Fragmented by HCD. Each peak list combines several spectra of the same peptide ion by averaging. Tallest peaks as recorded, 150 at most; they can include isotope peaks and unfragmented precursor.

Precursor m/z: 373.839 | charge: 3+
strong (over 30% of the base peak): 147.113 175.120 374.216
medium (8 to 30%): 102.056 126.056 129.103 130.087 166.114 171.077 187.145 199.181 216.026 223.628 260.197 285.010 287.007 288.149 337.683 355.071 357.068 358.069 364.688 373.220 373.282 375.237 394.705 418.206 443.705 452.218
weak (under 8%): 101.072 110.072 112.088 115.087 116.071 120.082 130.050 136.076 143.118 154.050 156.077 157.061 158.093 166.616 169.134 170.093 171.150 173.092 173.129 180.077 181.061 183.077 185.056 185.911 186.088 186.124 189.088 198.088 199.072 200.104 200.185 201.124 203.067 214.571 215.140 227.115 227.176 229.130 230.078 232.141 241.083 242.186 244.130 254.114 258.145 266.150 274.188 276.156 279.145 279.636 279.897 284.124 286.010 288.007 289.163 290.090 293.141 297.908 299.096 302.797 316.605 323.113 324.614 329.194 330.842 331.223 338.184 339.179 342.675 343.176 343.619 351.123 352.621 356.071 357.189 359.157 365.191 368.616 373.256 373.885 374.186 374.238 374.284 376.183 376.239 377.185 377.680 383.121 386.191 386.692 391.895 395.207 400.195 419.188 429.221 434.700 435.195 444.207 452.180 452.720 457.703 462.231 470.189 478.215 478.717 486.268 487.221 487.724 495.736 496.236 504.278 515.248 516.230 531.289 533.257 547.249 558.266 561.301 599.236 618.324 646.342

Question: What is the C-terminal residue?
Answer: That is arginine (R).

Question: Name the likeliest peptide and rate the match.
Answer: ESDNVEDRR, 0.99

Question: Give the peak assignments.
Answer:
ion	m/z
a1	102.056
immonium R-NH3	112.088
y1-NH3	158.093
y2(2+)	166.114
y2(2+) 13C	166.616
y1	175.120
a2	189.088
b2-H2O	199.072
y3(2+)	223.628
y4-H2O(2+)	279.145
y4-NH3(2+)	279.636
y4(2+)	288.149
y2	331.223
y5(2+)	337.683
y5(2+) 13C	338.184
y6-NH3(2+)	386.191
y6-NH3(2+) 13C	386.692
y6(2+)	394.705
y6(2+) 13C	395.207
y3-NH3	429.221
y7-NH3(2+)	443.705
y7-NH3(2+) 13C	444.207
y7(2+)	452.218
y7(2+) 13C	452.720
y8-NH3(2+)	487.221
y8-NH3(2+) 13C	487.724
y8(2+)	495.736
y8(2+) 13C	496.236
y4-NH3	558.266

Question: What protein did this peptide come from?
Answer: Uncharacterized protein YpfJ (ypfJ, P64429), residues 8 to 16.

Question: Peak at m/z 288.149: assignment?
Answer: The ion at m/z 288.149 is y4(2+), corresponding to the last 4 residues (EDRR), charge 2+.